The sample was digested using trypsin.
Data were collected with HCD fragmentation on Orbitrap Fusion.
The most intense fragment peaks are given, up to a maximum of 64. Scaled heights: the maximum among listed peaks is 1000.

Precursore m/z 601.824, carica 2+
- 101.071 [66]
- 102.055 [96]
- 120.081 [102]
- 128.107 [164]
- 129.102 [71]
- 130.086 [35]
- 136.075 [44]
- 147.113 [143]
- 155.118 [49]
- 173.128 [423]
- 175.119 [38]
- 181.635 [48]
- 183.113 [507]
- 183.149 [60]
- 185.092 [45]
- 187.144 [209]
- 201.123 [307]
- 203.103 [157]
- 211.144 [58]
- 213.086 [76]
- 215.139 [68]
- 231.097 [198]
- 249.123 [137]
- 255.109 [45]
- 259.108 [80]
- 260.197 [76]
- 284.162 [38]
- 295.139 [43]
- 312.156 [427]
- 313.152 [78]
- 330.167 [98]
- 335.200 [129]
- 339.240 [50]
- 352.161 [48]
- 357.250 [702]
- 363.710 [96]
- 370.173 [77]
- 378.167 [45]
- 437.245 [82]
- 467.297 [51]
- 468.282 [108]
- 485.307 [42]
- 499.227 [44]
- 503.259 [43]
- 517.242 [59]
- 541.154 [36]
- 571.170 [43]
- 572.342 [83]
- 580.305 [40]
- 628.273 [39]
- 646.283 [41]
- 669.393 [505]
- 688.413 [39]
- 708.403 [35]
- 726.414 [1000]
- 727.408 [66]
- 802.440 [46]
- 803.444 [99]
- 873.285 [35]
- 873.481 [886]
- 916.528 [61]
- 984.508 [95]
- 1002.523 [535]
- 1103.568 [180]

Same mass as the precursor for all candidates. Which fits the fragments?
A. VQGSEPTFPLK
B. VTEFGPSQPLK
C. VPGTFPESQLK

VTEFGPSQPLK, choice B. Matched fragment ions of the b and y series: 4 for A, 15 for B and 3 for C.

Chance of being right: 0.99
Marked peaks: 147.113 -> y1, 260.197 -> y2, 357.250 -> y3, 485.307 -> y4, 572.342 -> y5, 669.393 -> y6, 335.200 -> y6²⁺, 726.414 -> y7, 363.710 -> y7²⁺, 873.481 -> y8, 437.245 -> y8²⁺, 1002.523 -> y9, 1103.568 -> y10, 201.123 -> b2, 330.167 -> b3, 129.102 -> y1-H2O, 130.086 -> y1-NH3, 339.240 -> y3-H2O, 467.297 -> y4-H2O, 468.282 -> y4-NH3, 708.403 -> y7-H2O, 984.508 -> y9-H2O, 183.113 -> b2-H2O, 312.156 -> b3-H2O, 173.128 -> a2, 183.149 -> int. PL-CO, 185.092 -> int. PS, 203.103 -> int. TE-CO, 211.144 -> int. PL, 213.086 -> int. TE-H2O, 231.097 -> int. TE, 295.139 -> int. PSQ-H2O, 313.152 -> int. PSQ, 370.173 -> int. GPSQ, 378.167 -> int. TEF, 101.071 -> immonium Q, 102.055 -> immonium E, 120.081 -> immonium F